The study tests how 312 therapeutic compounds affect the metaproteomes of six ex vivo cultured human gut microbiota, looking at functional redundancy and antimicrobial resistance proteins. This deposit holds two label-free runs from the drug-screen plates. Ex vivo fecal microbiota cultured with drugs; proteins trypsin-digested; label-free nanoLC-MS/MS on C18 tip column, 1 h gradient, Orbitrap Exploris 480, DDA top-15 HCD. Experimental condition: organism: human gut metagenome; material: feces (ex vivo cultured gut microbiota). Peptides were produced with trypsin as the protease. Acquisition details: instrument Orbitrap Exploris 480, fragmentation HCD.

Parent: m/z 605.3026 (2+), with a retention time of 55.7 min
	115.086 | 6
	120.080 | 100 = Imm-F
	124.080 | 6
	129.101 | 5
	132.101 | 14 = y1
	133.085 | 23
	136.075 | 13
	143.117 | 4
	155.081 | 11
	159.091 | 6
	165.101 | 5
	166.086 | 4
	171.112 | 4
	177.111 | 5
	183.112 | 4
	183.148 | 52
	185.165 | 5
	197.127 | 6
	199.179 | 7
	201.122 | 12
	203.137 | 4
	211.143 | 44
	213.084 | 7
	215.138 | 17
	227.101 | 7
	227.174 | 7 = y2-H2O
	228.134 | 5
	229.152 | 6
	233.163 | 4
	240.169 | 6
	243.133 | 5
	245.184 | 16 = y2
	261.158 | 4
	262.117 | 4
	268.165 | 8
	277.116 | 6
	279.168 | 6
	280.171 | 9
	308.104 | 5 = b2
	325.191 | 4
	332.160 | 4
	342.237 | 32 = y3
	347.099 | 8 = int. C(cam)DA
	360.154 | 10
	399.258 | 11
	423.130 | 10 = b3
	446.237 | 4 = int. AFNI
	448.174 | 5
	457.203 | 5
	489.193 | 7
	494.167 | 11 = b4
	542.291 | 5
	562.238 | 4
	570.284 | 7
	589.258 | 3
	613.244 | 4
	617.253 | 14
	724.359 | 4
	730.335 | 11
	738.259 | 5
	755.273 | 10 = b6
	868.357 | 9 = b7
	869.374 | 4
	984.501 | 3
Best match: FC(cam)DAFNIPLL
Confidence: 99%
Modifications: carbamidomethylation on C2
Elemental formula: C57H84N12O15S
Calculated monoisotopic mass: 1208.5900 Da
Precursor error: +0.5 ppm
Matched intensity: 34%
Backbone bonds with an ion: 7 of 9
Residues the ladder does not order: F1-C2, F5-N6